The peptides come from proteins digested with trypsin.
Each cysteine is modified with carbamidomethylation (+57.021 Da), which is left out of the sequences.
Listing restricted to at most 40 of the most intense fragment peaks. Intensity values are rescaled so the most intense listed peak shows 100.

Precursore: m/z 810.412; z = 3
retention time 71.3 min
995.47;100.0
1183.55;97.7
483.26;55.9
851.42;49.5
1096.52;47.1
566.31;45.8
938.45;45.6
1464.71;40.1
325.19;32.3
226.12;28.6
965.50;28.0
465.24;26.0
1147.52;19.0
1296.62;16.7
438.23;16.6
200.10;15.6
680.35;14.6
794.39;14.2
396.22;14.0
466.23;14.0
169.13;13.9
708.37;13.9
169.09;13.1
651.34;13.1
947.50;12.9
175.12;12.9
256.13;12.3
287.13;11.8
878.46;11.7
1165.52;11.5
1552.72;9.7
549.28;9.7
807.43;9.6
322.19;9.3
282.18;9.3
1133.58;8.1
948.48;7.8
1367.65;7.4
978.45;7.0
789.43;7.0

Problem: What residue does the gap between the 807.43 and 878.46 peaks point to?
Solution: The distance between the peaks is 71.03, which fits the residue mass of alanine (A), 71.04.

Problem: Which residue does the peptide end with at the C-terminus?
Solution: R = arginine.

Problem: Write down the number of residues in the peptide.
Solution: 24 residues.

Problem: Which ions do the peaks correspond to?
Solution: y1 +R = 175.12; y2 +F = 322.19; y4 +PF = 566.31; y5 +N = 680.35; y6 +N = 794.39; y7 +G = 851.42; y8 +S = 938.45; y9 +G = 995.47; y10 +T = 1096.52; y11 +S = 1183.55; y12 +L = 1296.62; y13 +A = 1367.65; y14 +P = 1464.71; b2 +QA = 200.10; b3 +S = 287.13; b5 +PV = 483.26; b7 +PQ = 708.37; b8 +V = 807.43; b9 +A = 878.46; b10 +S = 965.50; b12 +PA = 1133.58; y4-NH3 = 549.28; y9-NH3 = 978.45; b5-H2O = 465.24; b5-NH3 = 466.23; b8-H2O = 789.43; b10-H2O = 947.50; b10-NH3 = 948.48; internal PQ = 226.12; internal ASP = 256.13; internal PAL = 282.18; internal VPQ = 325.19; internal PQVA = 396.22

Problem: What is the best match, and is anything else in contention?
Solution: QASPVPQVASPALSTGSGNNPFFR
ID confidence: confident
Alternative assignments: -

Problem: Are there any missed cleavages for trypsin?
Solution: Missed sites: 0.